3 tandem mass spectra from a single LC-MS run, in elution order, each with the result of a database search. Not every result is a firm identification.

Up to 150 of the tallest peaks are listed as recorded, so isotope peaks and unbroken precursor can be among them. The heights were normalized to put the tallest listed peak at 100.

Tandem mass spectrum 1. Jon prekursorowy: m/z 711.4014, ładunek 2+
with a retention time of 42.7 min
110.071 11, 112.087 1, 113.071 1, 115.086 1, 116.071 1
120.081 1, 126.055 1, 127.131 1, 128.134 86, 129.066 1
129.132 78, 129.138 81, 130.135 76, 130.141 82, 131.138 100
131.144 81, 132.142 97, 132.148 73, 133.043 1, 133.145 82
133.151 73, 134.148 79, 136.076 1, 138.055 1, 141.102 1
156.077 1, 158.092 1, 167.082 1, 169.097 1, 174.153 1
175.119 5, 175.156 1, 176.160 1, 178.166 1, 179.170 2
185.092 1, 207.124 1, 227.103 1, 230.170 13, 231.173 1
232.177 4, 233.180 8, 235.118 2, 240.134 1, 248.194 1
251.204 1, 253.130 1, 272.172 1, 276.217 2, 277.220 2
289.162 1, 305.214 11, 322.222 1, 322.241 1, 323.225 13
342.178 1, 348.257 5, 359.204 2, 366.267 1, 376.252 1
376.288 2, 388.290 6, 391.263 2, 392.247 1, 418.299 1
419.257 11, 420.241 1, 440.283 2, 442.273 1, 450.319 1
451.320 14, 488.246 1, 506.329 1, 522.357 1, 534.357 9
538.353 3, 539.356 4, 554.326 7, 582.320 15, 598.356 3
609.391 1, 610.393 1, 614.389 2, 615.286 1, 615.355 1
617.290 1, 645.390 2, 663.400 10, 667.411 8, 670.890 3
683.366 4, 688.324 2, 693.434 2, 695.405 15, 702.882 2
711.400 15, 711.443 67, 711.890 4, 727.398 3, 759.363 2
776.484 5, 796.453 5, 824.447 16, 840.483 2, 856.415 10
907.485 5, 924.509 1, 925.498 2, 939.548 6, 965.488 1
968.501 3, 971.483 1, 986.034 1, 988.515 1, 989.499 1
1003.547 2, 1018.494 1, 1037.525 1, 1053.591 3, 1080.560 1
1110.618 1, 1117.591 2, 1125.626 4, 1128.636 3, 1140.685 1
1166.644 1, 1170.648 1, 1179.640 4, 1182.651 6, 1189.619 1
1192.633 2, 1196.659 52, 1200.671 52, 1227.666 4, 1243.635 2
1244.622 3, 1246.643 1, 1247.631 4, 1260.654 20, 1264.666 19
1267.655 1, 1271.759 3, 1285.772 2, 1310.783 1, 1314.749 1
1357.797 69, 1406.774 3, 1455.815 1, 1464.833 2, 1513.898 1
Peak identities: Imm-F at 120.081; tag reporter at 127.131; tag reporter at 128.134; tag reporter at 129.132; tag reporter at 129.138; tag reporter at 130.135; tag reporter at 130.141; tag reporter at 131.138; tag reporter at 131.144; tag reporter at 132.142; tag reporter at 132.148; tag reporter at 133.145; tag reporter at 133.151; tag reporter at 134.148; whole tag at 305.214; b1 at 392.247; y1 at 451.320; y2-64 at 534.357; y2 at 598.356; y3 at 695.405; parent-17^2 at 702.882; parent^2 at 711.400; b4 at 727.398; y4 at 796.453; b5 at 824.447; b6-64 at 907.485; b6 at 971.483
Potential peptides:
- [+304.2071]-SFSTPM[+15.9949]K[+304.2071]	weak

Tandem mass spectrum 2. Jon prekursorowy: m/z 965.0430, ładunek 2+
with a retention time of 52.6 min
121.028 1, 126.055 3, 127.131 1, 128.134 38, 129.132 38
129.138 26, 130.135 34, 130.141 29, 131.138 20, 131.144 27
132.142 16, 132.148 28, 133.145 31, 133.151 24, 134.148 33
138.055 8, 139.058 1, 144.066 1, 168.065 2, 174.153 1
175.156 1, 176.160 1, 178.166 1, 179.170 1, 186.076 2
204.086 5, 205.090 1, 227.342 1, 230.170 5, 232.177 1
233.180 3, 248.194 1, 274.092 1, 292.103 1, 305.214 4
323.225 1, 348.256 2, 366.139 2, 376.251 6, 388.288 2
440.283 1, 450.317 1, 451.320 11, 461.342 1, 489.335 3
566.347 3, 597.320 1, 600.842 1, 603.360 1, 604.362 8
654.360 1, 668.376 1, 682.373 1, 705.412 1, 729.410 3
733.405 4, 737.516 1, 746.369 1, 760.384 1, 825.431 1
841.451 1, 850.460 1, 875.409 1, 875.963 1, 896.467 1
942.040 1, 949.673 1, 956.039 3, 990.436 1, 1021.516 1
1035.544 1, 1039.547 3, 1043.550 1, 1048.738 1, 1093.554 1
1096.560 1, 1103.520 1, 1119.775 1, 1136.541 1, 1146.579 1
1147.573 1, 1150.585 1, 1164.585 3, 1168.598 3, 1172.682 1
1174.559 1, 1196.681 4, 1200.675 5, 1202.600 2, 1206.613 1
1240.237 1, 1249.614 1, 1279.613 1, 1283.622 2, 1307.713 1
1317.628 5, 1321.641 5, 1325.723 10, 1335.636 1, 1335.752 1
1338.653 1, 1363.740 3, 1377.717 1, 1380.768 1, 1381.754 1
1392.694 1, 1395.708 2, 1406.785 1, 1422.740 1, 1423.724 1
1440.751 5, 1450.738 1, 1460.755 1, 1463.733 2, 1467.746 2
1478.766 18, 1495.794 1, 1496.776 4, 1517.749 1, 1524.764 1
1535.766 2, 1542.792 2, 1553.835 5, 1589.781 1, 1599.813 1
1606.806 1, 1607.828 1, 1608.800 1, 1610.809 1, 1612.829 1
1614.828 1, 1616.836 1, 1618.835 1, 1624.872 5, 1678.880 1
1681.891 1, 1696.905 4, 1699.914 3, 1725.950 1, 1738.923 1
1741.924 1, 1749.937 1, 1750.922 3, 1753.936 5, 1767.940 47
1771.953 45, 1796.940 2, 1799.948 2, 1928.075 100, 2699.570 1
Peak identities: no assignments
Potential peptides: none found

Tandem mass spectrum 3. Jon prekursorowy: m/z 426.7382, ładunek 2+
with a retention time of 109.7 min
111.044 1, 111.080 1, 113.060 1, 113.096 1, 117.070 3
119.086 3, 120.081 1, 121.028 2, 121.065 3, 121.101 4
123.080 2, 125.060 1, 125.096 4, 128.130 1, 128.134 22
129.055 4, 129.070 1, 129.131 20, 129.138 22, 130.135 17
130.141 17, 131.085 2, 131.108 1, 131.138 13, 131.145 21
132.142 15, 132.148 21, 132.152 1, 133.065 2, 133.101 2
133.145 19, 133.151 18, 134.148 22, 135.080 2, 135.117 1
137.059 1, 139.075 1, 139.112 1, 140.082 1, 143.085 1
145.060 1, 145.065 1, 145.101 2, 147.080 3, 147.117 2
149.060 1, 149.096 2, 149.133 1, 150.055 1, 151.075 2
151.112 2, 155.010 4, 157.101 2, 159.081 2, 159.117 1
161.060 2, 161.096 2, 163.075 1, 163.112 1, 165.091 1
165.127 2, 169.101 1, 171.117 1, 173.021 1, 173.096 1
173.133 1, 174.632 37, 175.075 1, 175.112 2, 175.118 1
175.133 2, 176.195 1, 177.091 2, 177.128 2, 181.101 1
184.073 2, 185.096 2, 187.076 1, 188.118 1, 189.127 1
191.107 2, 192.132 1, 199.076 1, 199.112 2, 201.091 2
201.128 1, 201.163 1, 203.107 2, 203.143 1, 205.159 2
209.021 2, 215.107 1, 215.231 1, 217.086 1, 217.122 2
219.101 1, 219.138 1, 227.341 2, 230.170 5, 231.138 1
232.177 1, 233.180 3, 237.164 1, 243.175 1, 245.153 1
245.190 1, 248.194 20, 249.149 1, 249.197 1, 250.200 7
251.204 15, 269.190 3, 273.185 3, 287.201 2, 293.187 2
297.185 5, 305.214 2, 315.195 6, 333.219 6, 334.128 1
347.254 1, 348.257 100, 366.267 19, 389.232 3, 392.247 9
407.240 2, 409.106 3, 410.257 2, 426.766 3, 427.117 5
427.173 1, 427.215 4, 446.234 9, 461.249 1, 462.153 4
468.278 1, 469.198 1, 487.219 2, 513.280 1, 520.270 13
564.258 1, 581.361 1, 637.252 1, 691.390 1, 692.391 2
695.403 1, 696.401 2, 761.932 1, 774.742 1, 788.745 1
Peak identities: no assignments
Potential peptides: unidentified

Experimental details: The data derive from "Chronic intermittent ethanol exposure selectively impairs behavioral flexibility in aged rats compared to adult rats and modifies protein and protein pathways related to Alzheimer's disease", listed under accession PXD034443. The biological material was derived from Rattus norvegicus. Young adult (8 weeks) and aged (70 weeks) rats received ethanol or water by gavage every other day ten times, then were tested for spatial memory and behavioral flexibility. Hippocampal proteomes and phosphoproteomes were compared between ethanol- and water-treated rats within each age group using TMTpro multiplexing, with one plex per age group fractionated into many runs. Experimental condition: material: hippocampus; time: aged (70 weeks old at start); tmt mix: ethanol gavage and water gavage rats; fraction: 6. The digesting enzyme was trypsin. Acquisition was done on Q Exactive HF.